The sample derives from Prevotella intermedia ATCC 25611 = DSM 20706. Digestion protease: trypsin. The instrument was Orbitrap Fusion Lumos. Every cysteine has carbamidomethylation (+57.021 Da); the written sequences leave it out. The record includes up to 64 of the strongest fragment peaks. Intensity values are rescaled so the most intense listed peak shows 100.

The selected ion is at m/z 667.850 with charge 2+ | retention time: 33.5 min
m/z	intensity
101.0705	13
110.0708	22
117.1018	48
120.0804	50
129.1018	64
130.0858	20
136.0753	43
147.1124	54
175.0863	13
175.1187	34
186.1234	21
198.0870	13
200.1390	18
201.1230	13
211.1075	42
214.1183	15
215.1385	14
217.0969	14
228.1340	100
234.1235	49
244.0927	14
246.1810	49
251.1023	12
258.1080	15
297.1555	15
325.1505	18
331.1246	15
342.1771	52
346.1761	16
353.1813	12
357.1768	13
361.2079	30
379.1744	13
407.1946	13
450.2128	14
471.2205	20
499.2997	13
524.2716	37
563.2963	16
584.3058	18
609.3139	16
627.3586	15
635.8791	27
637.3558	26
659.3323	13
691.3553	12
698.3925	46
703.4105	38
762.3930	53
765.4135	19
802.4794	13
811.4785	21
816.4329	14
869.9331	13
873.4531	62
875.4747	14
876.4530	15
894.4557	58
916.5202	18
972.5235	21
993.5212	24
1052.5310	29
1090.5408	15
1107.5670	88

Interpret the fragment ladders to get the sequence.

Since the precursor at m/z 667.850 has charge 2+, its neutral mass is 1333.685 Da.

For the y series, read from the C-terminus and start from water plus a proton (19.018):
y1 147.1124: +128.0946 = K
y2 246.1810: +99.0686 = V
y3 361.2079: +115.0269 = D
y4 524.2716: +163.0637 = Y
y5 637.3558: +113.0842 = L/I
y6 765.4135: +128.0577 = Q
y7 894.4557: +129.0422 = E
y8 993.5212: +99.0655 = V
y9 1107.5670: +114.0458 = N
From: last y ion; to: whole peptide (MH+); difference: 227.13 = possibly A + R, or L/I + N, or Q + V (order not shown)

b fragments, read from the N-terminus, starting with one proton (1.007):
b2 228.1340: +227.1267 = possibly A + R, or L/I + N, or Q + V (order not shown)
b3 342.1771: +114.0431 = N

Sequence with mass gaps: <gap 227.1267>NVEQLYDVK. Any L could be I.

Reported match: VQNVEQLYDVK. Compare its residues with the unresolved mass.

227.1267 = VQ (calculated 227.127)
The whole peptide comes to 1333.688 Da, against 1333.685 measured.

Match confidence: high
Explained peaks: 101.0705 Imm-Q; 129.1018 y1-H2O; 130.0858 y1-NH3; 136.0753 Imm-Y; 147.1124 y1; 186.1234 NV-CO internal; 200.1390 a2; 211.1075 b2-NH3; 214.1183 NV internal; 228.1340 b2; 246.1810 y2; 258.1080 EQ internal; 325.1505 b3-NH3; 342.1771 b3; 357.1768 VEQ internal; 361.2079 y3; 471.2205 QNVE internal; 524.2716 y4; 609.3139 y10-H2O(2+); 637.3558 y5; 659.3323 precursor-NH3(2+); 765.4135 y6; 876.4530 y7-H2O; 894.4557 y7; 993.5212 y8; 1090.5408 y9-NH3; 1107.5670 y9
Likely interfering peptide: GSADQIAQLAGM[+15.9949]R, charge 2, m/z 667.33; its peaks: 175.1187 y1; 331.1246 b4; 379.1744 y3; 450.2128 y4; 563.2963 y5; 691.3553 y6; 762.3930 y7; 875.4747 y8